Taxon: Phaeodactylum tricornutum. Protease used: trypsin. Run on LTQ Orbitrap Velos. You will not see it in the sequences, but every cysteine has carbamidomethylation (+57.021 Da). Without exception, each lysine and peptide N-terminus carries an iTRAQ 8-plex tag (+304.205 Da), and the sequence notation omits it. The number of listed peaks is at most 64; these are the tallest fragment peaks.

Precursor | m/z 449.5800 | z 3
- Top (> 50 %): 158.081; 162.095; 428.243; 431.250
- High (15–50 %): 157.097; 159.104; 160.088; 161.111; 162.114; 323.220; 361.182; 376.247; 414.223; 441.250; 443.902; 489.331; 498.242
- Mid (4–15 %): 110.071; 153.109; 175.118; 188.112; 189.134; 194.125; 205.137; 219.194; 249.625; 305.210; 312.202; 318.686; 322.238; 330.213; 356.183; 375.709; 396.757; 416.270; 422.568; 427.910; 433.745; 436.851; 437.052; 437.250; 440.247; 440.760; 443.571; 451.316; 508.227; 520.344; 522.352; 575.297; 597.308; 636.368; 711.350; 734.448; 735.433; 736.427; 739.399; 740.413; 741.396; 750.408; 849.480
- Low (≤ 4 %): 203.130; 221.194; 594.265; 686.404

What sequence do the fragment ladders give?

The neutral mass is 1345.718 Da for the 3+ precursor at m/z 449.5800.

The y series goes from the C-terminus, and its starting value is water plus a proton (19.018):
y1 175.118: +156.100 = R
y ion 361.182: +186.064 = a mass that would fit W, or A + D, or E + G
y ion 498.242: +137.060 = H
y ion 597.308: +99.066 = V
y ion 711.350: +114.042 = N
From the final y ion to the whole peptide (MH+): 635.38 = an unread stretch

With a proton (1.007) as the starting point, the b ladder from the N-terminus reads:
b1 376.247: +375.240 = A with the terminal +304.21
b2 489.331: +113.084 = L/I
b3 636.368: +147.037 = M(+15.99)
b4 750.408: +114.040 = N
b5 849.480: +99.072 = V

Reading, N- to C-terminus: ALM[Oxidation]NVH(186.064 Da)R (unresolved stretches are given as masses). Leu and Ile weigh the same, so both are written L.

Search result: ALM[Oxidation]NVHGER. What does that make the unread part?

GE weighs 186.064, for the gap of 186.064.
The whole peptide comes to 1345.708 Da, against 1345.718 measured.

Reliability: 0.90
Assigned peaks:
imm(H)	110.071
y1+	175.118
y4++	249.625
cleaved tag	305.210
y6++	356.183
y3+	361.182
b1+	376.247
parent-CH4SO+++	428.243
parent-H2O+++	443.571
parent-NH3+++	443.902
b2+	489.331
y4+	498.242
y5+	597.308
b3+	636.368
y6+	711.350
b4+	750.408
b5+	849.480